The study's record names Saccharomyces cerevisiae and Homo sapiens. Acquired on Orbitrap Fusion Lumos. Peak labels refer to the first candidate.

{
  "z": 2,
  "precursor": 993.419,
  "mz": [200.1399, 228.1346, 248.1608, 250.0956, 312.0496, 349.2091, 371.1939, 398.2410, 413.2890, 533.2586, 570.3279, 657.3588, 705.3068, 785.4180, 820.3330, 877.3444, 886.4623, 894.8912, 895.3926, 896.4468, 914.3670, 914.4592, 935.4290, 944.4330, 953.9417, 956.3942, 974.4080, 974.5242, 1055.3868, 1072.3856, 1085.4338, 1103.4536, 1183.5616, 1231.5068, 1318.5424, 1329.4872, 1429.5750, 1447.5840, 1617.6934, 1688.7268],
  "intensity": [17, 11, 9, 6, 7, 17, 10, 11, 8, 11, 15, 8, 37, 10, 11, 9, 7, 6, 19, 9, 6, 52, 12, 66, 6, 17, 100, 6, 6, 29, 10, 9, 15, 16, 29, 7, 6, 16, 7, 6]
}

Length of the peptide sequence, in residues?
It has 20 residues.

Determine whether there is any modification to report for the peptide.
Yes, modified as follows: phosphorylation on S16.

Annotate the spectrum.
y2 248.1608, y3 349.2091, y10 1072.3856, y13 1329.4872, b2 200.1399, b6 570.3279, b7 657.3588, b9 785.4180, b10 914.4592, b13 1183.5616, y5-98 533.2586, y7-98 705.3068, y8-98 820.3330, y10-98 974.4080, y11-98 1103.4536, y13-98 1231.5068, y14-98 1318.5424, y15-98 1447.5840, y17-98 1617.6934, y18-98 1688.7268, b10-18 896.4468, a10 886.4623, parent-98^2 944.4330, int. AGLE 371.1939

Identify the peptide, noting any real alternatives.
AKAGLESGAEPGDGDS(+79.97)DTTK [98%]

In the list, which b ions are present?
b2, b6, b7, b9, b10 and b13.

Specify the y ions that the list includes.
y2, y3, y10 and y13.

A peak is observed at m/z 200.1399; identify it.
The ion b2 gives the peak at m/z 200.1399; it corresponds to the first 2 residues (AK), charge 1+.